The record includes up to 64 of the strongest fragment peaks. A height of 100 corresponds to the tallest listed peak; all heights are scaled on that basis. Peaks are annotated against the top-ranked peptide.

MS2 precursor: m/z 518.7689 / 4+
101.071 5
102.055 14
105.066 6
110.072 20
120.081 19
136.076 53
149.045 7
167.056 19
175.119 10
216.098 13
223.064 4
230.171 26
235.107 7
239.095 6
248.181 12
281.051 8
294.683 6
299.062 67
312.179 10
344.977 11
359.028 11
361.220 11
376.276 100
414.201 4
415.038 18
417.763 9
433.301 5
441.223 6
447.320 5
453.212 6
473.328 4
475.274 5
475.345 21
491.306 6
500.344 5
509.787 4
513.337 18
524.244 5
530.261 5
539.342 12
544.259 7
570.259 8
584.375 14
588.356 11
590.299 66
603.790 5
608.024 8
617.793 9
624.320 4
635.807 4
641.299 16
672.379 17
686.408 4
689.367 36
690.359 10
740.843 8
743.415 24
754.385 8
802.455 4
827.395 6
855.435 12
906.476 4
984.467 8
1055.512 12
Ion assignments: 175.12 -> y1+, 312.18 -> y2+, 441.22 -> y3+, 570.26 -> y4+, 641.30 -> y5+, 754.39 -> y6+, 855.44 -> y7+, 984.47 -> y8+, 1055.51 -> y9+, 635.81 -> y11++, 475.27 -> b3+, 590.30 -> b4+, 689.37 -> b5+, 802.46 -> b6+, 101.07 -> imm(Q), 102.06 -> imm(E), 110.07 -> imm(H), 230.17 -> tag ion
Putative IDs:
- [TMT6plex]-GTSDVLSQAETLAEEHR (confidence 99%)
PTMs: a TMT 6/10/11-plex tag on the N-terminus
Elemental formula: C83[13C]4H143N24[15N]O33
Theoretical neutral mass: 2071.0385 Da
Precursor mass error: +3.9 ppm
Cleavages seen: 13 of 16
Residues the ladder does not order: G1-S3, S7-Q8

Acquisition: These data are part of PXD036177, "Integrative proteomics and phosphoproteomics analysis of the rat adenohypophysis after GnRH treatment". Organism of origin: Rattus norvegicus. Conditions of this sample: material: adenohypophysis; multiplexed conditions: negative control and GnRH (gonadorelin) treated. The digestion used trypsin. These are HCD spectra acquired on Q Exactive HF.